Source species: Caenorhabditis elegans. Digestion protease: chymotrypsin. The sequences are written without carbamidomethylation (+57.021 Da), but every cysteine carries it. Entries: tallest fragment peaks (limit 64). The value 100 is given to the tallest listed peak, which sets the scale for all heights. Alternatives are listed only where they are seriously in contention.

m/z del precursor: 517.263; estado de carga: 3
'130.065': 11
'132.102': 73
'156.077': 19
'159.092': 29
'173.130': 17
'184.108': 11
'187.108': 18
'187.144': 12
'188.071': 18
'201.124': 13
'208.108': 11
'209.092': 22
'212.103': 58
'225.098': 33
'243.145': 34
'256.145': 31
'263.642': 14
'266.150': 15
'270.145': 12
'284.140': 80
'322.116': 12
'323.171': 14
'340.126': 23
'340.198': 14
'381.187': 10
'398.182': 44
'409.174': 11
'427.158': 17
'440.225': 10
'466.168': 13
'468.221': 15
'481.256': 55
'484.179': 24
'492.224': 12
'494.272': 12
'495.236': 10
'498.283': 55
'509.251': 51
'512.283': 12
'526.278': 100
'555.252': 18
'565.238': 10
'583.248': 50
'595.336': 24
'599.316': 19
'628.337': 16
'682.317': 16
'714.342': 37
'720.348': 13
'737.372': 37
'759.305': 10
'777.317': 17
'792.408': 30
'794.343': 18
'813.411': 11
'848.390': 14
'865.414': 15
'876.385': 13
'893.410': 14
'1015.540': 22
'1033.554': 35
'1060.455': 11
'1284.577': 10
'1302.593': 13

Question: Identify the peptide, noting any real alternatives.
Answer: KNPWPNVDSHSGVL
How sure: 0.99

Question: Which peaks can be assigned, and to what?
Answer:
mz,ion
132.102,y1
512.283,y5
599.316,y6
714.342,y7
813.411,y8
243.145,b2
340.198,b3
526.278,b4
263.642,b4^2
737.372,b6
494.272,y5-H2O
323.171,b3-NH3
509.251,b4-NH3
720.348,b6-NH3
1302.593,b12-NH3
498.283,a4
322.116,int. DSH-H2O
340.126,int. DSH
381.187,int. HSGV
398.182,int. NPW
427.158,int. DSHS
495.236,int. NPWP
159.092,imm(W)

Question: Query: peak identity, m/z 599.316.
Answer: The peak at m/z 599.316 comes from y6, that is, the last 6 residues (SHSGVL), charge 1+.

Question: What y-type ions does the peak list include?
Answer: y1, y5, y6, y7 and y8.

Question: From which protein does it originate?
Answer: Probable citrate synthase, mitochondrial (cts-1, P34575), residues 397 to 410.